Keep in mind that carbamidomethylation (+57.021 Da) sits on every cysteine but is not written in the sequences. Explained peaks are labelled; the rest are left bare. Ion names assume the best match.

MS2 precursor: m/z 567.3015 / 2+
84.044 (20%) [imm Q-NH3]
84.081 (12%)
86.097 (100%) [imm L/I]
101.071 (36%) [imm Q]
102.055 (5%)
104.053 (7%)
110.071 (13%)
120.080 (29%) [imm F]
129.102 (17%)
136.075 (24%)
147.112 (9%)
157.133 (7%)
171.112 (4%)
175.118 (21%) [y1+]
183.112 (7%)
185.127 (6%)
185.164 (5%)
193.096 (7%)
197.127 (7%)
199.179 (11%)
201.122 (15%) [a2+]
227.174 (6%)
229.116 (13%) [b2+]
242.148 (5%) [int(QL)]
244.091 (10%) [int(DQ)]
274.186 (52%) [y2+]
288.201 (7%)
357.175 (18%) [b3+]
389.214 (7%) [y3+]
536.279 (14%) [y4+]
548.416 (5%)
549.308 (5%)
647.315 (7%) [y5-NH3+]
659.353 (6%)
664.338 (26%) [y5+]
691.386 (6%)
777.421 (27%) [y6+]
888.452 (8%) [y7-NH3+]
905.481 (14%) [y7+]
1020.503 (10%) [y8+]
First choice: LDQLQFDVR
How sure: 0.99
Close rivals: -
Modified residues: none
Chemical formula: C50H80N14O16
Calculated mass: 1132.5877 Da
Error: +0.7 ppm
Share of listed intensity explained: 71%
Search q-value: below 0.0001
Protein match: Misshapen-like kinase 1 (Mink1, Q9JM52)
Residues: 958-966
Order not shown by the fragments: none

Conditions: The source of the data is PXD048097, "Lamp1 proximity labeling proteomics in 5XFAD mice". Sample source (organism): Mus musculus. Recorded for this sample: treatment: proximity labeling with Lamp1 bait. Digestion of the proteins employed trypsin. Instrument and fragmentation method: Q Exactive, HCD.